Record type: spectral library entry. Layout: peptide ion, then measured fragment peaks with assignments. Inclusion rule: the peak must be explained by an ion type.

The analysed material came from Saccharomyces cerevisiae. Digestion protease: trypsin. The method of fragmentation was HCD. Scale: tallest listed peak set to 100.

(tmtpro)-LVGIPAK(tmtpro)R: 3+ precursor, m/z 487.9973
175.118	77	y1
305.214	56	tag ion
379.746	14	y4-NH3^2+
388.259	31	y4^2+
390.304	23	a1
418.299	69	b1
517.368	28	b2
522.847	21	y7^2+
574.389	100	b3
590.395	15	y2-NH3
659.478	16	a4
687.473	47	b4
758.484	58	y4-NH3
775.511	81	y4
945.615	46	y6
1044.686	51	y7
Estimated probability: 95%

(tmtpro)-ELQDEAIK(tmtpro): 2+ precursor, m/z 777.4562
305.214	20	tag ion
316.114	3	DEA internal
406.262	15	a1
434.257	73	b1
451.320	96	y1
519.346	8	a2
547.341	36	b2
564.404	38	y2
635.441	34	y3
647.405	5	a3
675.400	31	b3
746.473	11	y4-H2O
764.484	46	y4
768.450	13	prec-H2O^2+
768.941	7	prec-NH3^2+
790.427	78	b4
879.510	31	y5
891.475	13	a5
919.469	74	b5
962.512	14	a6
972.495	4	b6-H2O
989.560	4	y6-H2O
990.506	100	b6
1007.568	21	y6
1075.593	10	a7
1086.566	3	b7-NH3
1103.589	78	b7
1120.652	38	y7
Estimated probability: 99%